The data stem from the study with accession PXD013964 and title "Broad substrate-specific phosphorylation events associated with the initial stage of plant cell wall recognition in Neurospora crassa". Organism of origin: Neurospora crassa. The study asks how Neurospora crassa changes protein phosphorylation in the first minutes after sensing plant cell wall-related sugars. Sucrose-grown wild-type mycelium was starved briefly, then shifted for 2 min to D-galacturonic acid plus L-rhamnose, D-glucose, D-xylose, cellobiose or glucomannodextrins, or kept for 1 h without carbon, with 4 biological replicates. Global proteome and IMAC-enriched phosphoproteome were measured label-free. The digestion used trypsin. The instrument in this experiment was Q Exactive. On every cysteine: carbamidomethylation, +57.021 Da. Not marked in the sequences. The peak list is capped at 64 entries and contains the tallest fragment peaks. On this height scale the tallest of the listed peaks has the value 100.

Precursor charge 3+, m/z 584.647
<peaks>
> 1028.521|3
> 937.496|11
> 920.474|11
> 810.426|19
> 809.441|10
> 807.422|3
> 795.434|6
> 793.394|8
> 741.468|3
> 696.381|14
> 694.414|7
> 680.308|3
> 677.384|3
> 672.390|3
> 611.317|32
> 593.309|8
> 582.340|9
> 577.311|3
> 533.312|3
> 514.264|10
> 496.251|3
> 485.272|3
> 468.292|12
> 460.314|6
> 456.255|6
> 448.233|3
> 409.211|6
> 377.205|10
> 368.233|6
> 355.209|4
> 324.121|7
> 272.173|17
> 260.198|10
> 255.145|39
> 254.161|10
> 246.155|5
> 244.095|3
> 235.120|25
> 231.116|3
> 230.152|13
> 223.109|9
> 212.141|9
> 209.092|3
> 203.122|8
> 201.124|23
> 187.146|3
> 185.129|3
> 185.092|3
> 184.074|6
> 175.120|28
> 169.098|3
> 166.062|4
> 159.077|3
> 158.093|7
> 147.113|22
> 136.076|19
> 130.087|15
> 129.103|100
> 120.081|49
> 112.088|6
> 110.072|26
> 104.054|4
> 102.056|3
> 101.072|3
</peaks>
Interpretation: RPTINNNFAIPHTEK
Probability: 0.99
Molecular formula: C77H122N24O23 | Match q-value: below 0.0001 | Order taken from the database: R1-P2, T13-E14
Assignments:
  129.103 y1-H2O
  120.081 immonium F
  611.317 y5
  110.072 immonium H
  147.113 y1
  810.426 b7
  130.087 y1-NH3
  696.381 b6
  468.292 b4
  514.264 y4
  254.161 b2
  377.205 y3
  582.340 b5
  793.394 b7-NH3
  593.309 y5-H2O
  795.434 y7
  112.088 immonium R-NH3
  355.209 b3
  102.056 immonium E
  1028.521 b9
  496.251 y4-H2O